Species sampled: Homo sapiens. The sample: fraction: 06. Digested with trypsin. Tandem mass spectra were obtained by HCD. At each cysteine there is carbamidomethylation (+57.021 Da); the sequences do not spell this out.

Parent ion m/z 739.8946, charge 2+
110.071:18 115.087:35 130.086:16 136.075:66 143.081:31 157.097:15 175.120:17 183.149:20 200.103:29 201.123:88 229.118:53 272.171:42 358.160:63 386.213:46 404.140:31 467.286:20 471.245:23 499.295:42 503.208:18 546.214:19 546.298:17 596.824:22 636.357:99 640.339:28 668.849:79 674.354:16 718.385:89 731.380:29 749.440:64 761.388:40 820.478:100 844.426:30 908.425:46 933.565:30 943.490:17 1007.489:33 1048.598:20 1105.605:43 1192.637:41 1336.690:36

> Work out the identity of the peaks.
- y1 +R, 175.12
- y2 +P, 272.17
- y3 +N, 386.21
- y4 +I, 499.30
- y5 +H, 636.36
- y6 +L, 749.44
- y7 +A, 820.48
- y8 +I, 933.57
- y8 2+, 467.29
- y9 +D, 1048.60
- y10 +G, 1105.61
- y11 +S, 1192.64
- y11 2+, 596.82
- y12 2+ +S, 640.34
- y13 +G, 1336.69
- y13 2+, 668.85
- b1 +(+43.01)-V, 143.08
- b2 +G, 200.10
- b6, 546.21
- a1, 115.09
- prec-NH3 2+, 731.38
- int. DI-CO, 201.12
- int. DI, 229.12
- H immonium, 110.07

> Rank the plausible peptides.
(+43.01)-VGSSGDIALHINPR
Probability correct: 90%

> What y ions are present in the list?
y1, y2, y3, y4, y5, y6, y7, y8, y9, y10, y11, y12 and y13.